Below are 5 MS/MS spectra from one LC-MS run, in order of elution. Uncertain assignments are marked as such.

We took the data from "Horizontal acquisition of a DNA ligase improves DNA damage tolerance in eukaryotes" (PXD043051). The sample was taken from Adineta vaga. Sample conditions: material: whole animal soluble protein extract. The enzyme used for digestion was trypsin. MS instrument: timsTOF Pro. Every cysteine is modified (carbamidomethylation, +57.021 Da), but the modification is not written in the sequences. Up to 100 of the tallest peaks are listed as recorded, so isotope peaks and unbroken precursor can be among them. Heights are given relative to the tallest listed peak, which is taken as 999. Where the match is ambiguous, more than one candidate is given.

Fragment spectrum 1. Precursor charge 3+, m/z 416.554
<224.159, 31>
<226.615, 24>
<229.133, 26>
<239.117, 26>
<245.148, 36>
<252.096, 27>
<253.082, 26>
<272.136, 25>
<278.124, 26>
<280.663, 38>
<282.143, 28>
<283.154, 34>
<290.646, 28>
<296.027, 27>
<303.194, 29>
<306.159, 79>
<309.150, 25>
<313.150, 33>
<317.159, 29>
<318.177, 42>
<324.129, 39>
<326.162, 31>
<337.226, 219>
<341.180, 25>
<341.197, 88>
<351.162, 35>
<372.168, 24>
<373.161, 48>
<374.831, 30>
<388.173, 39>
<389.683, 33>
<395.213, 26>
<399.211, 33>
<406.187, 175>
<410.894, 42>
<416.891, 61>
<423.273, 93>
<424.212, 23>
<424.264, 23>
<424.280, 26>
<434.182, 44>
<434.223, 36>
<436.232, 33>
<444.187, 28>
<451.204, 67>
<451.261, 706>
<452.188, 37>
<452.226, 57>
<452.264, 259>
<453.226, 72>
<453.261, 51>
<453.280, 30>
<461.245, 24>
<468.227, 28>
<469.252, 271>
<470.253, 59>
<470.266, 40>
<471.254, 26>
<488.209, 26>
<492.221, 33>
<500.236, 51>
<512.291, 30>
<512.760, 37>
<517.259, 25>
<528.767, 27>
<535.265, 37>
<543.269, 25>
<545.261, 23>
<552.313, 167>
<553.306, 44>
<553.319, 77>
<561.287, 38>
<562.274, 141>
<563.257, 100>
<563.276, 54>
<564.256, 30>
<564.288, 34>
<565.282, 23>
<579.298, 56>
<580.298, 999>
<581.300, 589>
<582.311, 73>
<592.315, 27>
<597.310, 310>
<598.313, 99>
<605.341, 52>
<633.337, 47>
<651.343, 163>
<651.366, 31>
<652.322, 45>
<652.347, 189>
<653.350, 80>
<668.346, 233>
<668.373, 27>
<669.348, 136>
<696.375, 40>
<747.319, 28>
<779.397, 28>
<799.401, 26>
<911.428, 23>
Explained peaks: no assignments
Match: no confident match

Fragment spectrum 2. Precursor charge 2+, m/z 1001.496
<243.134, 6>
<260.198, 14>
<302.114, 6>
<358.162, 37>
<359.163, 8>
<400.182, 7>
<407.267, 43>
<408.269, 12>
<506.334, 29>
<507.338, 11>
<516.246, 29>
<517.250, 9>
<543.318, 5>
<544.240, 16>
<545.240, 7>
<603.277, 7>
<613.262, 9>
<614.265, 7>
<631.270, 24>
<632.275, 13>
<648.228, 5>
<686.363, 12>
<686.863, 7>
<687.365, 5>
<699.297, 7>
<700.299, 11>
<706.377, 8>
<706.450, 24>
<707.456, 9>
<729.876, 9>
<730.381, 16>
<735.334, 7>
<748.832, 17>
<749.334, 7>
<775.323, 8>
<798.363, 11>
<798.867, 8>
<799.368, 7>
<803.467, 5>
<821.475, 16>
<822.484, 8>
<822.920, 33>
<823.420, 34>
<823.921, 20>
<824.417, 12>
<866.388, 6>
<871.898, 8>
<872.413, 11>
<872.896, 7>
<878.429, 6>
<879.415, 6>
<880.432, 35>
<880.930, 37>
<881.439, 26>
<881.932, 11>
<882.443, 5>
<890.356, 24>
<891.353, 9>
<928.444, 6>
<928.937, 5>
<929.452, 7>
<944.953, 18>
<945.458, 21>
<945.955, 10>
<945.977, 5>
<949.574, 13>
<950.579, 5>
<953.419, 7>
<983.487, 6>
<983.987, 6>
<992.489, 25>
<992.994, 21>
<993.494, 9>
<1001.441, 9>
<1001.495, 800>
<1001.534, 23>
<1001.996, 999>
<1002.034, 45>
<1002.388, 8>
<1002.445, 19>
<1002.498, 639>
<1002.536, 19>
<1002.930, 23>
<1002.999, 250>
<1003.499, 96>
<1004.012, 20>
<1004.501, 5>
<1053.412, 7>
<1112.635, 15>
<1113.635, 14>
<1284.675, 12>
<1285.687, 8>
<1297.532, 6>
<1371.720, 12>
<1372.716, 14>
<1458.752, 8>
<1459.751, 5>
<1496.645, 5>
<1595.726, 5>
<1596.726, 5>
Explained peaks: no assignments
Match: no reliable match

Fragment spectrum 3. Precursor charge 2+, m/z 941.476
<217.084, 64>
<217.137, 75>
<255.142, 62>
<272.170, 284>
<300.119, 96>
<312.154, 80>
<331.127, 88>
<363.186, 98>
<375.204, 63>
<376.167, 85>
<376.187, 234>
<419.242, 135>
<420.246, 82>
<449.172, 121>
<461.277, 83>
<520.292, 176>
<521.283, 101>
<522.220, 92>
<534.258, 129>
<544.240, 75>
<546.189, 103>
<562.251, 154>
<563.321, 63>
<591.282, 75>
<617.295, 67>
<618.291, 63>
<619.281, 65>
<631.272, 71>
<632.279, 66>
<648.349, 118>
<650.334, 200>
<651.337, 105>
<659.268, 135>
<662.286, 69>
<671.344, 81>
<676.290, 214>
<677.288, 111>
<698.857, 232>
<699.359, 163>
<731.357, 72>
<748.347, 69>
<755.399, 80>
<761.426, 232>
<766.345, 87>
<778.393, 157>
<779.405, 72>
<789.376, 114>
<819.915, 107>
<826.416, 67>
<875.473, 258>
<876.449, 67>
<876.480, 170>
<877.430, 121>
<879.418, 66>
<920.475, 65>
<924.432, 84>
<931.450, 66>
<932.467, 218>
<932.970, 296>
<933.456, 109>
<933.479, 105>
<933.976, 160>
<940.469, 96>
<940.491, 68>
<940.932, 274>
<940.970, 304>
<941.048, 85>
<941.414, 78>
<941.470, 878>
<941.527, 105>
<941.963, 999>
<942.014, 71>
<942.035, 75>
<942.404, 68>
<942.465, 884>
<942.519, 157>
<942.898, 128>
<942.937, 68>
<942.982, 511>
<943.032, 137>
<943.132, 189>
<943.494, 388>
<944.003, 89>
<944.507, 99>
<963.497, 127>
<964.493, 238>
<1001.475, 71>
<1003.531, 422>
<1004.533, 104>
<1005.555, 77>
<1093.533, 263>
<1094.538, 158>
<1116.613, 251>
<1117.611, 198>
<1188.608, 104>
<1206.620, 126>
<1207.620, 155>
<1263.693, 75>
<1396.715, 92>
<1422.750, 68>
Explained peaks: no assignments
Match: unidentified

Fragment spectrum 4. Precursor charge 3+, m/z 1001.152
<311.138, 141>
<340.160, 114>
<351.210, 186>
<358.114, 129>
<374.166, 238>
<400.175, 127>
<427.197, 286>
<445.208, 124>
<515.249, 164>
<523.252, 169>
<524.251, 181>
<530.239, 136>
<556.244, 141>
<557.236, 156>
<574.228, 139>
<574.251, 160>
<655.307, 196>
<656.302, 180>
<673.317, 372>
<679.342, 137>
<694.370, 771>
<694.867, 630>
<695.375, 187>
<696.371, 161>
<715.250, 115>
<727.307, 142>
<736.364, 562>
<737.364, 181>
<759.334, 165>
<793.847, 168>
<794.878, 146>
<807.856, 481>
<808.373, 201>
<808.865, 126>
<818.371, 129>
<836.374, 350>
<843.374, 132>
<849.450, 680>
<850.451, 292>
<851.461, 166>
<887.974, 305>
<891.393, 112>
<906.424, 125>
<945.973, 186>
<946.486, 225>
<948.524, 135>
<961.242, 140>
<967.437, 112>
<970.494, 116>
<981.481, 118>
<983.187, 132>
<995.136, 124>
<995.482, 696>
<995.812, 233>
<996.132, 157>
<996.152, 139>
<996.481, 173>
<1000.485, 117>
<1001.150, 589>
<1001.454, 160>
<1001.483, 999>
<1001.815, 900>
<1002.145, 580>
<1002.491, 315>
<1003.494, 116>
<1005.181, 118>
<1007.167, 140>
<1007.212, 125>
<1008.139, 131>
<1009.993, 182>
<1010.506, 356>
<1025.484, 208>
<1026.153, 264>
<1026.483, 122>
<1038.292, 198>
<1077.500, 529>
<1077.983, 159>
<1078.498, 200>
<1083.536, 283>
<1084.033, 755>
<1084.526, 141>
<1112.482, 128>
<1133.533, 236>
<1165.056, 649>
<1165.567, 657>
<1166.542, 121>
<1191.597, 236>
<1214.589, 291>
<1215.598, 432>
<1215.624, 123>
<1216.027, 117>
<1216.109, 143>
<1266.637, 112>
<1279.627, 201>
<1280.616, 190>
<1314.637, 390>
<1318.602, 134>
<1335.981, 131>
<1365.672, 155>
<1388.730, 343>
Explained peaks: 351.210 -> y3 +GFK; 523.252 -> y5 +GN[Deamidated]; 679.342 -> y7 +GV; 736.364 -> y8 +G; 849.450 -> y9 +L; 948.524 -> y10 +V; 1191.597 -> y12 +EN; 694.370 -> y14(2+) +PV; 887.974 -> y17(2+) +CKV; 1009.993 -> y19(2+) +ED; 1083.536 -> y20(2+) +F; 1165.056 -> y21(2+) +Y; 1214.589 -> y22(2+) +V; 1314.637 -> y24(2+) +AE; 374.166 -> b4; 445.208 -> b5 +A; 574.251 -> b6 +E; 673.317 -> b7 +V; 836.374 -> b8 +Y; 1112.482 -> b10 +FE; 807.856 -> b14(2+); 1133.533 -> b20(2+); 427.197 -> b5-H2O; 556.244 -> b6-H2O; 655.307 -> b7-H2O; 656.302 -> b7-NH3; 818.371 -> b8-H2O; 995.136 -> precursor-H2O(3+); 995.482 -> precursor-NH3(3+); 1001.150 -> precursor(3+); 311.138 -> int(YF); 694.867 -> y14(2+)+i; 695.375 -> y14(2+)+2i; 737.364 -> y8+i; 850.451 -> y9+i; 851.461 -> y9+2i; 995.812 -> precursor-NH3(3+)+i; 996.152 -> precursor-NH3(3+)+2i; 996.481 -> precursor-NH3(3+)+3i; 1001.483 -> precursor(3+)+i; 1001.815 -> precursor(3+)+2i; 1002.145 -> precursor(3+)+3i; 1165.567 -> y21(2+)+i
Match: ASNTAEVYFEDCKVPVENVLGGVGN[Deamidated]GFK, probability 0.95
Bond coverage: 16 of 27

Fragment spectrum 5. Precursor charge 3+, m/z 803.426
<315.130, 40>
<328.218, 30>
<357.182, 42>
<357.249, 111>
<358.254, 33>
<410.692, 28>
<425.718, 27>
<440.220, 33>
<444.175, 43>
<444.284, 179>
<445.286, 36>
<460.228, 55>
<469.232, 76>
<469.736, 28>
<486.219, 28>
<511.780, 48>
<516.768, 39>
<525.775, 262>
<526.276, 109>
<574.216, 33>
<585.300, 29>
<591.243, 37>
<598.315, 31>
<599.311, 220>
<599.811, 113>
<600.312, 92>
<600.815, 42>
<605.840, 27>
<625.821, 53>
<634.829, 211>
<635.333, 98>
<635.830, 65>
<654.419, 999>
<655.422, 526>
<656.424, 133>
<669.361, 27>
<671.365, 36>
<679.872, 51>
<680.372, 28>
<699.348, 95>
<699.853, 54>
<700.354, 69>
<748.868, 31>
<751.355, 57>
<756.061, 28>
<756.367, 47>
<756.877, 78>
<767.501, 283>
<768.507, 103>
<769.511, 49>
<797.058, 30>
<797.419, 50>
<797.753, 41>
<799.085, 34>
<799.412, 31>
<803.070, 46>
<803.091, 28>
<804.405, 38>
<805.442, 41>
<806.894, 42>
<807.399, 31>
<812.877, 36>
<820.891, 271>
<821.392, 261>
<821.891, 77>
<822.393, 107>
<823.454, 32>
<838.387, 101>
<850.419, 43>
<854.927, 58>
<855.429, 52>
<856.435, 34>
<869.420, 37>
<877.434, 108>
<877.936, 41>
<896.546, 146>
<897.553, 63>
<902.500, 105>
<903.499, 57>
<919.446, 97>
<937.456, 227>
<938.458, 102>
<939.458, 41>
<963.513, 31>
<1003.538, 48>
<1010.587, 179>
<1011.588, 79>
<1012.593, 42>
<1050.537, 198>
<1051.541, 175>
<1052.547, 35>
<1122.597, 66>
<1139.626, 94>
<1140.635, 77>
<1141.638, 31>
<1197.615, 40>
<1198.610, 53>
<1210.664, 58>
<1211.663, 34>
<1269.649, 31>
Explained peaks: no assignments
Match: unknown